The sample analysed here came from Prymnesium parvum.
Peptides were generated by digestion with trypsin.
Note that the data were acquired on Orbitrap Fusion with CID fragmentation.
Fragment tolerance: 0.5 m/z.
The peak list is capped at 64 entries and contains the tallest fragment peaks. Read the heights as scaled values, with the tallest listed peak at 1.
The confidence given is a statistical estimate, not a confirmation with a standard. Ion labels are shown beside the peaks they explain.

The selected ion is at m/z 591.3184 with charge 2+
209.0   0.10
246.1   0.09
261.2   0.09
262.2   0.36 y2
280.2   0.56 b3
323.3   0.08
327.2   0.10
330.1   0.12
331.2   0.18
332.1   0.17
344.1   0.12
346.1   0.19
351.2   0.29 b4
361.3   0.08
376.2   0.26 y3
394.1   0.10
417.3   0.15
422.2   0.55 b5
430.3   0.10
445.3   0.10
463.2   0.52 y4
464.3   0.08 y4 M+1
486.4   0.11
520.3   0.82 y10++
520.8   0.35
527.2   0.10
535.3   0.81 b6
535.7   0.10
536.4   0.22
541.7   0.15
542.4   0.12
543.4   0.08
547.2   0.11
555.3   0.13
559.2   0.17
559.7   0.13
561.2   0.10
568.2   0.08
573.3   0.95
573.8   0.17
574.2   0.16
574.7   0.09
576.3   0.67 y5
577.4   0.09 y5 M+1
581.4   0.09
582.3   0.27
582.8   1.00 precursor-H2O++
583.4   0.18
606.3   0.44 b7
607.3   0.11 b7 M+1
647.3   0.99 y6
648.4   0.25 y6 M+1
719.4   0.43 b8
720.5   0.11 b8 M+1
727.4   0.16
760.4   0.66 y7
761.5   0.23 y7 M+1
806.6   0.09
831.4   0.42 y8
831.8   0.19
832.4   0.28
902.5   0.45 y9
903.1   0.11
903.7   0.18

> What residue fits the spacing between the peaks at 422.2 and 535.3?
That is a gap of 113.1, so it matches leucine or isoleucine (L/I) (residue mass 113.1).

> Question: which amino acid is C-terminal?
Arginine, R.

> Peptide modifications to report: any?
Modifications to report: none.

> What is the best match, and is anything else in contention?
AAHAALALSNSR (99%)